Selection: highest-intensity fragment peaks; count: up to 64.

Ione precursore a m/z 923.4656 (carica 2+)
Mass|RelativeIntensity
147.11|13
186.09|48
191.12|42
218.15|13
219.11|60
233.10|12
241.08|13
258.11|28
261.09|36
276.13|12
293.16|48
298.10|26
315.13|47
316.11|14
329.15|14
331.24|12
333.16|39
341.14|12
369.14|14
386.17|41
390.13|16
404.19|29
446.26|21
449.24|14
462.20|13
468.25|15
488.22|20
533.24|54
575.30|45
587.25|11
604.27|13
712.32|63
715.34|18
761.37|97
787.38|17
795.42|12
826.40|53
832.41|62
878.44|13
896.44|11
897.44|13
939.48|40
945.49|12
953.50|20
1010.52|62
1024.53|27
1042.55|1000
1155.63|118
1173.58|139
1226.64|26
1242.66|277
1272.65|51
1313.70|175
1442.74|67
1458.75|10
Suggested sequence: AFGQEASLPLAGEEDLAK (confidence 99%)
Chemical formula: C81H128N20O29 | Calculated mass: 1844.9156 Da | Bonds covered: 15 of 17 | Protein: Zinc finger matrin-type protein 3 (Zmat3, O54836) | Location: 38-55 | Measured neutral mass: 1844.917 Da
Peaks accounted for: y1 (147.11) | GQ internal (186.09) | a2 (191.12) | y2 (218.15) | b2 (219.11) | QE internal (258.11) | b3 (276.13) | GEE-H2O internal (298.10) | GQE internal (315.13) | GEE internal (316.11) | QEA internal (329.15) | y3 (331.24) | FGQ internal (333.16) | GQEA internal (386.17) | b4 (404.19) | y4 (446.26) | FGQE internal (462.20) | PLAGE internal (468.25) | b5 (533.24) | y5 (575.30) | b6-NH3 (587.25) | b6 (604.27) | y7 (761.37) | y8 (832.41) | y9 (945.49) | y10-H2O (1024.53) | y10 (1042.55) | y11 (1155.63) | y12 (1242.66) | y13 (1313.70) | y14 (1442.74)

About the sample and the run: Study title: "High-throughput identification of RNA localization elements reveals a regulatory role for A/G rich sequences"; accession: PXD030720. Material from Mus musculus was analysed. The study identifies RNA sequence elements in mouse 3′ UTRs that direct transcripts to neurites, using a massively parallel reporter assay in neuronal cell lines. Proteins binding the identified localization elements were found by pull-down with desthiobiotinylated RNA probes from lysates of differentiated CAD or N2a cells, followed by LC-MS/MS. Sample details: material: RNA pull-down eluate from differentiated neuronal cell lysate; extract: desthiobiotinylated RNA affinity purification. The peptides result from digestion with trypsin. Which instrument? Q Exactive HF. The peak lists were processed by MaxQuant, which moves fragments of known charge to their 1+ m/z.